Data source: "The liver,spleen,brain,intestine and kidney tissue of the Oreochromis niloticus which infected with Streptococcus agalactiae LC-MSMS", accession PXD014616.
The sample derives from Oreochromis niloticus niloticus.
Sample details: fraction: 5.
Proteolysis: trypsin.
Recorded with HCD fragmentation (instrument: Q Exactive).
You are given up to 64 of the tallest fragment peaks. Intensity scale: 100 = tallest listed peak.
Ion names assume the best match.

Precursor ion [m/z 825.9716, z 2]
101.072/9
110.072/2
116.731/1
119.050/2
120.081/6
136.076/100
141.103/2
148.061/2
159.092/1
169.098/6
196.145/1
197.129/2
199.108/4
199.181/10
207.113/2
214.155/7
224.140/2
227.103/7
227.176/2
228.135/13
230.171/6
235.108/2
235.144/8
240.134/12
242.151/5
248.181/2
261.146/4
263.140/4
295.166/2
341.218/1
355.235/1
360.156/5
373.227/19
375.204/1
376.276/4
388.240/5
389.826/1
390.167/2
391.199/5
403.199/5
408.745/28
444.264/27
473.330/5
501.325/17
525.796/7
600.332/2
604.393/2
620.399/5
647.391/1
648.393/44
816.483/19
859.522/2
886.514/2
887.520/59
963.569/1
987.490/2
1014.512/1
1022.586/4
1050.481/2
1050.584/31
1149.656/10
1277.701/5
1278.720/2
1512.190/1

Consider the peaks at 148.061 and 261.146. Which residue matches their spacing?
gap=113.085; residue=leucine or isoleucine (L/I); residue mass=113.084

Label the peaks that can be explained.
immonium Y 136.08
b7 887.52
b4 648.39
b8 1050.58
b6 816.48
b3 501.33
internal-VQ 228.14
internal-PAA 240.13
b9 1149.66
internal-LI-CO 199.18
immonium Q 101.07
internal-YV-CO 235.14
internal-QL-CO 214.16
intact tag 230.17
immonium F 120.08
internal-PA 169.10
b2 388.24
internal-PAAY 403.20
a3 473.33
internal-QL 242.15
b10 1277.70
a4 620.40
internal-YVQ 391.20
internal-YV 263.14
y2 261.15
a8 1022.59
internal-LI 227.18
y1 148.06
internal-AY-CO 207.11
a7 859.52
internal-AY 235.11
internal-PA-CO 141.10
internal-QLI 355.24
internal-VQL 341.22

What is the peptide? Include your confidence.
[TMT6plex]-TGLFPAAYVQLIE 99%